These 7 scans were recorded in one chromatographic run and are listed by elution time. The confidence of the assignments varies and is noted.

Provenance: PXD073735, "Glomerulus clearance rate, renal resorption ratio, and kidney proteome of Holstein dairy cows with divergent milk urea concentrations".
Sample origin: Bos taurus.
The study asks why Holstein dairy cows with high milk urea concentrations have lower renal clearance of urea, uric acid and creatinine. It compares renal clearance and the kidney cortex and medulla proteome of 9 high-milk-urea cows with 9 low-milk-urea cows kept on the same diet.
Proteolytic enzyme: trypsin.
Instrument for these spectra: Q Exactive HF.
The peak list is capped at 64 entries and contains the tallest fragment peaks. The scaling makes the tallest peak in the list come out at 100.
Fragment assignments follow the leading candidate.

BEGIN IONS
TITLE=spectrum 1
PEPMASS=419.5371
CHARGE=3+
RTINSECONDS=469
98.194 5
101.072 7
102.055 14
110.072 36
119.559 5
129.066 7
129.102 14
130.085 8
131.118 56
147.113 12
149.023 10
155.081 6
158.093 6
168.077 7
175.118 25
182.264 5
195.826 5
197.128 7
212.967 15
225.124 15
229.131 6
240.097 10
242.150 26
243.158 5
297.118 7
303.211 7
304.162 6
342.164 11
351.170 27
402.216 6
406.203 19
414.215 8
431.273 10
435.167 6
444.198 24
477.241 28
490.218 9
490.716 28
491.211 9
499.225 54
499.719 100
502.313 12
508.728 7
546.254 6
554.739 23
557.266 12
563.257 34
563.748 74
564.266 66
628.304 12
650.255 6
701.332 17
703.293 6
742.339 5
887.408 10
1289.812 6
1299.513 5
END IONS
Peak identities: 499.719: y10-NH3++, 563.748: y11-NH3++, 564.266: y6, 499.225: y10-H2O++, 110.072: immonium H, 563.257: y11-H2O++, 477.241: y5, 351.170: y7++, 242.150: b2, 175.118: y1, 444.198: y9++, 406.203: y4, 701.332: y7, 225.124: b2-NH3, 102.055: immonium E, 342.164: y7-H2O++, 887.408: y9, 101.072: immonium Q, 129.066: int AG, 546.254: y6-H2O, 158.093: y1-NH3
Candidate sequences: {"LQQGEHSAGSSR": "99%"}
Mass error: -0.8 ppm
Intensity explained: 62%
Backbone bonds with an ion: 7 of 11
Precursor neutral mass: 1255.589 Da

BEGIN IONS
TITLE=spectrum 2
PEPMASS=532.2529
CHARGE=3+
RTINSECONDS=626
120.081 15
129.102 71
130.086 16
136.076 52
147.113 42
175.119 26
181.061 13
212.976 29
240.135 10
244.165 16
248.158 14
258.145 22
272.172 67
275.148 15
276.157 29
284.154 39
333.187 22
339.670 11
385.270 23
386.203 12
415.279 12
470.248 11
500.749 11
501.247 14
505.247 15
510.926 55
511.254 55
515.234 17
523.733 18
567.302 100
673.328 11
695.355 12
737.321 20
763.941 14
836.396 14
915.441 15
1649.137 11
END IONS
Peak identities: 567.302: y5, 136.076: immonium Y, 284.154: y5++, 175.119: y1, 333.187: y3, 737.321: b7, 915.441: y8, 275.148: y5-H2O++, 836.396: b8-CH4SO, 695.355: y6, 673.328: b7-CH4SO, 470.248: y4, 339.670: y6-NH3++
Candidate sequences: {"KGSM[+15.9949]M[+15.9949]IGYQPHGTR": "99%"}
Mass error: -1.4 ppm
Intensity explained: 37%
Backbone bonds with an ion: 7 of 13
Precursor neutral mass: 1593.737 Da

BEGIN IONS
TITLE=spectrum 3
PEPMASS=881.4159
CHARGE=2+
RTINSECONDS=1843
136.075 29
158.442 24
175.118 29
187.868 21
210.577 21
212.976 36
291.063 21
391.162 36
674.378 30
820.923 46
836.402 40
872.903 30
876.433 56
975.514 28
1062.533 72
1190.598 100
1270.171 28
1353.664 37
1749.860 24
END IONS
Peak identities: 1190.598: y11, 1062.533: y9, 876.433: y7, 1353.664: y12, 391.162: b4-H2O, 872.903: p-NH3++, 674.378: y5, 136.075: immonium Y, 175.118: y1, 975.514: y8
Candidate sequences: {"YSGTYGASVSDEELKR": "90%"}
Mass error: -2.5 ppm
Intensity explained: 63%
Backbone bonds with an ion: 7 of 15
Precursor neutral mass: 1760.817 Da

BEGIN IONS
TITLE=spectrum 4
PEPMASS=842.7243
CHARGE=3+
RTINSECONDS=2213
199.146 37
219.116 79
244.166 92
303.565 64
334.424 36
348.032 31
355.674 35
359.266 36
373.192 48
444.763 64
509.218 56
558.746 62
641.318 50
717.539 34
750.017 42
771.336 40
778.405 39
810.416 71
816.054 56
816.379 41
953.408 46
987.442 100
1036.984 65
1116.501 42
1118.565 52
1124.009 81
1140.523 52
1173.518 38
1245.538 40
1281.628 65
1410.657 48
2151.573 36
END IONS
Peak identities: 219.116: a2, 1281.628: y11, 444.763: y8++, 558.746: b10++, 509.218: b9++, 1118.565: y10, 1140.523: y20++, 641.318: y11++, 1410.657: y12, 1116.501: b10, 1245.538: b11, 359.266: y3
Candidate sequences: {"M[+15.9949]VNNGHSFNVEYDDSQDKAVLK": "90%"}
Mass error: +0.7 ppm
Intensity explained: 38%
Backbone bonds with an ion: 7 of 21
Precursor neutral mass: 2525.151 Da

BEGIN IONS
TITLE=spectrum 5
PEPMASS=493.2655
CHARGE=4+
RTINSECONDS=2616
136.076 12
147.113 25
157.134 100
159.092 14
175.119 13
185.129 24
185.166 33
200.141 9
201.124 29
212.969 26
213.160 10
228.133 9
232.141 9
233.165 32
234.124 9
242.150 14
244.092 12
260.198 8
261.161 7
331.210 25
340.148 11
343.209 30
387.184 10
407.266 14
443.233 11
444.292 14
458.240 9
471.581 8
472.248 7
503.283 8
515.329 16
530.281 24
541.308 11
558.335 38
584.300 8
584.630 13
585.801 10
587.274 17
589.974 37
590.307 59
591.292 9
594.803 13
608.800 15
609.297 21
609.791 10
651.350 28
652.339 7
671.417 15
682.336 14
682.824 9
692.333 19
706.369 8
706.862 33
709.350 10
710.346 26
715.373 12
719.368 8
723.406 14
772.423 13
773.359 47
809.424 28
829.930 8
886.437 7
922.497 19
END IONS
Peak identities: 157.134: a2, 706.862: y12-NH3++, 651.350: y11++, 147.113: y1, 530.281: y9++, 185.129: b2, 922.497: y8, 407.266: y3, 594.803: y10++, 715.373: y12++, 541.308: b5, 585.801: y10-H2O++, 260.198: y2, 706.369: y12-H2O++, 652.339: b6-NH3
Candidate sequences: {"ALQDLQLEHGSQKDFIK": "99%"}
Mass error: +3.0 ppm
Intensity explained: 29%
Backbone bonds with an ion: 9 of 16
Precursor neutral mass: 1969.033 Da
Probably co-isolated: AVEHSSVVINLVGR, charge 3, m/z 493.95; its peaks: 175.119: y1, 232.141: y2, 331.210: y3, 444.292: y4, 558.335: y5, 671.417: y6, 710.346: b7

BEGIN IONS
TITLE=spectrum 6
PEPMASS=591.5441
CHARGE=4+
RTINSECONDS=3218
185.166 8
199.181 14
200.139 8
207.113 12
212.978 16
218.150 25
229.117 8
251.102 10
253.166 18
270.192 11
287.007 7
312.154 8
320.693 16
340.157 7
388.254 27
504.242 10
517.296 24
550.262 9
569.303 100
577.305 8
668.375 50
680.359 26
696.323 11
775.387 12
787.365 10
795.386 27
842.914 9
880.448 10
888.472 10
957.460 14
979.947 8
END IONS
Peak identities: 569.303: b5, 668.375: b6, 795.386: y7, 388.254: y4, 680.359: y6, 218.150: y2, 517.296: y5, 253.166: b2-NH3, 270.192: b2, 504.242: int PDKY, 880.448: b8, 251.102: int YS, 200.139: y2-H2O, 577.305: b10-H2O++, 979.947: b16-NH3++, 312.154: int DVP
Candidate sequences: {"LRPSDVPDKYYSFDYEGIAK": "90%"}
Mass error: -0.4 ppm
Intensity explained: 70%
Backbone bonds with an ion: 9 of 19
Precursor neutral mass: 2362.147 Da

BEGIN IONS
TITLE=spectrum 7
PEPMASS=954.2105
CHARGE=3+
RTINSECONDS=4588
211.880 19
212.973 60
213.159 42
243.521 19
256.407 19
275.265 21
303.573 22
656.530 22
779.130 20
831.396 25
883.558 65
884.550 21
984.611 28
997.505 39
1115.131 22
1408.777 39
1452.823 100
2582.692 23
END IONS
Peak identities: 1452.823: y13, 883.558: y8, 213.159: b2, 997.505: b9, 1408.777: b13, 984.611: y9
Candidate sequences: {"VLVAQHDAYKGLLPEELTPLILATQK": "60%"}
Precursor neutral mass: 2859.610 Da